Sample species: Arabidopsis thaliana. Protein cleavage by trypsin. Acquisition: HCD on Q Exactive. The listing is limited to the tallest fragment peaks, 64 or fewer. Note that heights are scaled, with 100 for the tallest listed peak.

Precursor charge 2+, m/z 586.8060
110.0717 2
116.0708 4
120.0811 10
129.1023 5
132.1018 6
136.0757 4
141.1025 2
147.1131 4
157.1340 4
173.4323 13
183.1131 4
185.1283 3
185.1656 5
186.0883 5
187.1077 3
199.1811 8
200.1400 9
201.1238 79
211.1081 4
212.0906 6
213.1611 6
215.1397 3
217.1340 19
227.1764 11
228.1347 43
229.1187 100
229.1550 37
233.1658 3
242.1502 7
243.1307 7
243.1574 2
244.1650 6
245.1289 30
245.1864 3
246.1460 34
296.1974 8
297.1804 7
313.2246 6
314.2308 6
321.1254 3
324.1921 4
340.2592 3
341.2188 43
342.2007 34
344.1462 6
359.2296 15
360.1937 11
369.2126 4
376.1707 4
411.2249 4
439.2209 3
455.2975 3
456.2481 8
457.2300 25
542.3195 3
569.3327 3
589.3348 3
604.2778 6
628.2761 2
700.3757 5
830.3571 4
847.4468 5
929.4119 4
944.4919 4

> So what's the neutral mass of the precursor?
(m/z − 1.00728) × 2 = 1171.597 Da.

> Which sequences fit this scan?
  DIPFMIDPPK, 99%

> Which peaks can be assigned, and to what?
120.0811 imm F, 129.1023 y1-H2O, 147.1131 y1, 201.1238 a2, 211.1081 b2-H2O, 229.1187 b2, 244.1650 y2, 324.1921 y3-NH3, 341.2188 y3, 376.1707 int PFM, 439.2209 y4-NH3, 456.2481 y4, 569.3327 y5, 604.2778 b5, 700.3757 y6, 847.4468 y7, 944.4919 y8

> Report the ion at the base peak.
You are looking at b2 at m/z 229.1187, which corresponds to the first 2 residues (DI), charge 1+.

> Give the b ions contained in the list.
b2 and b5.

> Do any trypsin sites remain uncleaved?
No missed cleavages.